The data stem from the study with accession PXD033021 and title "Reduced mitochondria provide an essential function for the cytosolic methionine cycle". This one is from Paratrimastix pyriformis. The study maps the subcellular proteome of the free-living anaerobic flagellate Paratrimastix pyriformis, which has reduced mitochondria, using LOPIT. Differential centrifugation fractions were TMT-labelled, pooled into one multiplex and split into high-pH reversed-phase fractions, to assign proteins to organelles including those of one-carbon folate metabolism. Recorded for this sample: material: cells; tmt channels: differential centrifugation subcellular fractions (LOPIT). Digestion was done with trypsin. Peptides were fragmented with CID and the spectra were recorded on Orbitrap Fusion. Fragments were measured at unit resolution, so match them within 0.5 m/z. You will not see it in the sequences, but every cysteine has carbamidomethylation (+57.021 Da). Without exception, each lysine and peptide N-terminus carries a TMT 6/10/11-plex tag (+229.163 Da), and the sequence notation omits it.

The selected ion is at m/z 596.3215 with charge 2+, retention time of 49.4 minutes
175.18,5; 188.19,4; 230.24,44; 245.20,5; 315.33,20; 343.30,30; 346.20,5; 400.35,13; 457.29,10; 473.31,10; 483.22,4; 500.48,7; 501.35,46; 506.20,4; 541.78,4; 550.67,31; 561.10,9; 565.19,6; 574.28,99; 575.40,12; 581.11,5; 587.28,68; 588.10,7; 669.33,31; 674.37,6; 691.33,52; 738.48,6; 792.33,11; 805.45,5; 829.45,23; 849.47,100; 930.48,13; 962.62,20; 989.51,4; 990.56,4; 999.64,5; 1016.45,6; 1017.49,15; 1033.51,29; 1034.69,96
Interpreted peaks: 849.47: y8, 587.28: parent-H2O++, 691.33: y6, 501.35: b3, 669.33: b5, 343.30: b1, 829.45: b6, 315.33: a1, 1017.49: b8, 930.48: b7, 400.35: b2, 792.33: y7, 473.31: a3, 674.37: y6-NH3, 245.20: y2-NH3, 999.64: b8-H2O, 175.18: y1, 989.51: a8, 506.20: y4-NH3, 483.22: b3-H2O
Interpretation: IGTPACTSR
Estimated probability: 0.99
Modified residues: only the fixed ones
Elemental formula: C46[13C]4H87N14[15N]O16S
Calculated mass: 1190.6280 Da
Mass error: +0.3 ppm
Intensity explained: 53%
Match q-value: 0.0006
Source protein: Serine hydroxymethyltransferase (PAPYR_1430, M4QUY1)
Protein's organism: Paratrimastix pyriformis
Measured neutral mass: 1190.628 Da
Residues whose order the peaks leave open: P4-A5